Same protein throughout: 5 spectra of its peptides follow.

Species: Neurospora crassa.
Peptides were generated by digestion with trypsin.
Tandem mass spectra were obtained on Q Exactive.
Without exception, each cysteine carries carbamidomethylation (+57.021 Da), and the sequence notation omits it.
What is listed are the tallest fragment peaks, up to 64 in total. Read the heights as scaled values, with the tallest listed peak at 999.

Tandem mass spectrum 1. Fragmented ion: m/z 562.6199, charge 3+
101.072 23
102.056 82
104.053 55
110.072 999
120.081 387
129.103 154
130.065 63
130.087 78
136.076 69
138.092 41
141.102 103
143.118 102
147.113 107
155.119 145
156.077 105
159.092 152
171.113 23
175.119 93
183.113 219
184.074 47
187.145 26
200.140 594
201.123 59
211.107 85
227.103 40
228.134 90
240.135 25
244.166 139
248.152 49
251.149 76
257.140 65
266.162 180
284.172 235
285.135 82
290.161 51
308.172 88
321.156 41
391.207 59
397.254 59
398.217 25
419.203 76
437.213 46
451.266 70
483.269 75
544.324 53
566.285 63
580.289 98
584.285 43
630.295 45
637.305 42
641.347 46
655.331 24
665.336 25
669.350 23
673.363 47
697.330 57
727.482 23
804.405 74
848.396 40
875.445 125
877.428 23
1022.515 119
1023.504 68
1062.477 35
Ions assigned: y1 +K (147.113), y2 +H (284.172), y3 +L (397.254), y4 +F (544.324), y5 +E (673.363), y6 +M (804.405), y7 +A (875.445), y8 +F (1022.515), y9++ +H (580.289), y11++ +GI (665.336), b2 +NL (228.134), y1-H2O (129.103), y1-NH3 (130.087), y2-H2O (266.162), b2-NH3 (211.107), a2 (200.140), int GI-CO (143.118), int GI (171.113), int IH (251.149), int HF-CO (257.140), int HF (285.135), int GIH (308.172), int IHF (398.217), int EGIH (437.213), imm. E (102.056), imm. M (104.053), imm. H (110.072), imm. F (120.081)
First choice: NLEGIHFAMEFLHK
Match probability: 0.99

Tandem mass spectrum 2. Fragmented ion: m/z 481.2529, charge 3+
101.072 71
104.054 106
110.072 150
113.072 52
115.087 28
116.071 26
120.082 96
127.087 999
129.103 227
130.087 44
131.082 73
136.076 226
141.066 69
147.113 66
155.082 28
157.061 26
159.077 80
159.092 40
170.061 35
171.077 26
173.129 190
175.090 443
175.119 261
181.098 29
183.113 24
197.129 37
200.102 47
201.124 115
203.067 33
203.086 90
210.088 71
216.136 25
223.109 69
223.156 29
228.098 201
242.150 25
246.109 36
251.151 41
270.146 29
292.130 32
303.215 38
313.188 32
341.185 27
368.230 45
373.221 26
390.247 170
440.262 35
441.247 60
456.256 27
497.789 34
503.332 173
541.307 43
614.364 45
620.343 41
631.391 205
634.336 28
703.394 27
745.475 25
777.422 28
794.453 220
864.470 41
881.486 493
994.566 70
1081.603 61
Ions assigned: y1 +R (175.119), y2 +K (303.215), y3 +S (390.247), y4 +I (503.332), y5 +Q (631.391), y6 +Y (794.453), y7 +S (881.486), y7++ (441.247), y8 +L (994.566), y8++ (497.789), y9 +S (1081.603), y9++ (541.307), y11++ +GT (620.343), b2 +AM (203.086), y3-NH3 (373.221), y5-NH3 (614.364), y6-NH3 (777.422), a2 (175.090), int GT-CO (131.082), int GT-H2O (141.066), int GT (159.077), int SL-CO (173.129), int SL-H2O (183.113), int SL (201.124), int SK (216.136), int GTS-H2O (228.098), int QI (242.150), int GTS (246.109), int YQ (292.130), imm. Q (101.072), imm. M (104.054), imm. Y (136.076)
First choice: AMGTSLSYQISKR
Match probability: 0.99

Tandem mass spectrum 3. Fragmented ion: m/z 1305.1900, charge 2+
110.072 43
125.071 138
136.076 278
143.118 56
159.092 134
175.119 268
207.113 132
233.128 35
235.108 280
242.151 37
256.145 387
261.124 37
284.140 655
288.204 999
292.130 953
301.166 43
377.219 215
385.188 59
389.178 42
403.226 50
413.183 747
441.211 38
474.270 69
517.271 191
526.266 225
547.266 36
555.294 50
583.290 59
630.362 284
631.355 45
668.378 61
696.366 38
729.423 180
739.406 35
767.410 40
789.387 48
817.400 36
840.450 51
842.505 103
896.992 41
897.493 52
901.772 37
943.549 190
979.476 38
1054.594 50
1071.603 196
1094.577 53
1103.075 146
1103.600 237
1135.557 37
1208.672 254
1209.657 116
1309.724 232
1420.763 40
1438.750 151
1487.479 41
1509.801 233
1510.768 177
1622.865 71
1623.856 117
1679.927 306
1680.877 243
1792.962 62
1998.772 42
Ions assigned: y1 +R (175.119), y2 +L (288.204), y3 +D (403.226), y4 +N (517.271), y5 +L (630.362), y6 +V (729.423), y7 +L (842.505), y8 +T (943.549), y9 +Q (1071.603), y10 +H (1208.672), y11 +T (1309.724), y12 +E (1438.750), y13 +A (1509.801), y14 +L (1622.865), y15 +G (1679.927), y15++ (840.450), y16 +L (1792.962), y16++ (896.992), y19++ +PWE (1103.075), b2 +YA (235.108), b3 +G (292.130), b7 (817.400), y9-NH3 (1054.594), y12-H2O (1420.763), y19-NH3++ (1094.577), a2 (207.113), a7 (789.387), int AGL (242.151), int PW-CO (256.145), int PW (284.140), int PWE (413.183), int LPWE (526.266), int PWELGL (696.366), imm. H (110.072), imm. Y (136.076), imm. W (159.092), y16++ iso1 (897.493), y14 iso1 (1623.856)
First choice: YAGLPWELGLAETHQTLVLNDLR
Match probability: 0.99

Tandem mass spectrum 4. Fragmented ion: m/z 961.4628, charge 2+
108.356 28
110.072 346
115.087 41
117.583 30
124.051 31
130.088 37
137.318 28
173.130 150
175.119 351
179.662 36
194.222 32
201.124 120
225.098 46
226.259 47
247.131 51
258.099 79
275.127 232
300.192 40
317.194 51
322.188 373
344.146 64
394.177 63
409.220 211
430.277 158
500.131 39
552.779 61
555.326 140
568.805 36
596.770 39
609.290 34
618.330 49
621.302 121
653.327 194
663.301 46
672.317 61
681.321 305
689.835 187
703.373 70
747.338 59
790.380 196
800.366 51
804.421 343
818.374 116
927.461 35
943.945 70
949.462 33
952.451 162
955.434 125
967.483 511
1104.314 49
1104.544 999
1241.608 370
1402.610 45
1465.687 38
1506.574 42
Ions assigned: y1 +R (175.119), y3 +AA (317.194), y4 +L (430.277), y7 +GSE (703.373), y8 +T (804.421), y9 +Y (967.483), y10 +H (1104.544), y10++ (552.779), y11 +H (1241.608), y11++ (621.302), y12++ +H (689.835), b2 +SL (201.124), b3 +V (300.192), b6 +EDH (681.321), b7 +H (818.374), b8 +H (955.434), b7-H2O (800.366), a2 (173.130), a6 (653.327), a7 (790.380), p-H2O++ (952.451), int HH-CO (247.131), int HH (275.127), int VED (344.146), imm. H (110.072)
First choice: SLVEDHHHYTGSELAAR
Match probability: 0.99

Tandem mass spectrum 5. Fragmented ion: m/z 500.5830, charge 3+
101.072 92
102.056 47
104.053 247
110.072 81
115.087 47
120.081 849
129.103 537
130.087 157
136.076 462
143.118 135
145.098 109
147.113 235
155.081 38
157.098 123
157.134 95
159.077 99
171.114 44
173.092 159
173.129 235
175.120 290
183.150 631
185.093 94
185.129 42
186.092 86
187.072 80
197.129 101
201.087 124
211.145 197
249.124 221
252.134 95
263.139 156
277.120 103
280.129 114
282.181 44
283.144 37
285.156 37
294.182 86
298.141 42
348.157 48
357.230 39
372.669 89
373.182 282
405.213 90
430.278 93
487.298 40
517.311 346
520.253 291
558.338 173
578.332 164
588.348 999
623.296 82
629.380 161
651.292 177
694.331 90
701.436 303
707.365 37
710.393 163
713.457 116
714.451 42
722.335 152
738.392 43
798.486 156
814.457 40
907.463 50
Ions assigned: y1 +K (147.113), y2 +F (294.182), y5 +GVQ (578.332), y6 +E (707.365), b3 +RTD (373.182), b4 +F (520.253), b5 +M (651.292), b6 +A (722.335), y1-H2O (129.103), y1-NH3 (130.087), y3-NH3 (405.213), a5 (623.296), a6 (694.331), int GVQ (285.156), imm. Q (101.072), imm. E (102.056), imm. M (104.053), imm. F (120.081)
First choice: RTDFMAAEGVQFK
Match probability: 0.99

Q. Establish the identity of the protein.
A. Glutamate synthase [NADH] (en(am)-2, V5IN94).